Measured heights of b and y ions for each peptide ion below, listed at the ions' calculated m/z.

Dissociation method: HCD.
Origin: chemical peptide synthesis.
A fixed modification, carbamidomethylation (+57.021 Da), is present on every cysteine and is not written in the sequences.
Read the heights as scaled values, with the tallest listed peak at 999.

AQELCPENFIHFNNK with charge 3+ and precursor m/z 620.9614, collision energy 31
{131.08, 11}[y2^2] {147.11, 371}[y1]
{200.10, 999}[b2] {261.16, 213}[y2]
{329.15, 532}[b3] {375.20, 314}[y3]
{386.71, 11}[y6^2] {442.23, 15}[b4]
{517.26, 191}[y8^2] {522.27, 306}[y4]
{581.79, 145}[y9^2] {602.26, 45}[b5]
{630.31, 819}[y10^2] {659.33, 573}[y5]
{699.31, 40}[b6] {710.33, 319}[y11^2]
{766.87, 39}[y12^2] {772.41, 329}[y6]
{831.39, 190}[y13^2] {919.48, 88}[y7]
{1033.52, 100}[y8] {1089.47, 16}[b9]
{1162.56, 13}[y9] {1202.55, 21}[b10]
{1259.62, 547}[y10]

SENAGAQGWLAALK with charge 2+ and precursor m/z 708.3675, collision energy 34
{147.11, 612}[y1] {217.08, 999}[b2]
{260.20, 360}[y2] {331.12, 622}[b3]
{331.23, 468}[y3] {402.16, 212}[b4]
{402.27, 477}[y4] {515.36, 324}[y5]
{701.43, 105}[y6] {758.46, 767}[y7]
{886.51, 339}[y8] {957.55, 330}[y9]
{1014.57, 868}[y10] {1085.61, 340}[y11]
{1199.65, 212}[y12]

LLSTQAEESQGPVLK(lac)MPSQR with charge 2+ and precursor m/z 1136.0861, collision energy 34
{175.12, 122}[y1] {227.18, 149}[b2]
{303.18, 38}[y2] {314.21, 82}[b3]
{390.21, 49}[y3] {415.26, 20}[b4]
{487.26, 999}[y4] {543.31, 30}[b5]
{614.35, 39}[b6] {618.30, 545}[y5]
{743.39, 32}[b7] {818.42, 370}[y6]
{872.44, 25}[b8] {931.50, 280}[y7]
{959.47, 21}[b9] {1030.57, 17}[y8]
{1087.53, 18}[b10] {1127.62, 353}[y9]
{1144.55, 24}[b11] {1184.65, 729}[y10]
{1312.70, 172}[y11] {1340.67, 13}[b13]
{1399.74, 380}[y12] {1528.78, 230}[y13]
{1657.82, 180}[y14] {1728.86, 177}[y15]
{1856.92, 25}[y16]

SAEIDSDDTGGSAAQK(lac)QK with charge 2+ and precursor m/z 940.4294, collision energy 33
{147.11, 81}[y1] {159.08, 704}[b2]
{275.17, 111}[y2] {288.12, 999}[b3]
{401.20, 85}[b4] {475.29, 431}[y3]
{516.23, 57}[b5] {603.26, 16}[b6]
{603.35, 203}[y4] {674.38, 300}[y5]
{718.29, 16}[b7] {745.42, 198}[y6]
{832.45, 130}[y7] {833.32, 21}[b8]
{889.47, 229}[y8] {934.36, 14}[b9]
{946.50, 502}[y9] {991.39, 12}[b10]
{1047.54, 346}[y10] {1048.41, 15}[b11]
{1162.57, 240}[y11] {1277.60, 210}[y12]
{1364.63, 289}[y13] {1479.66, 441}[y14]
{1592.74, 77}[y15] {1721.78, 11}[y16]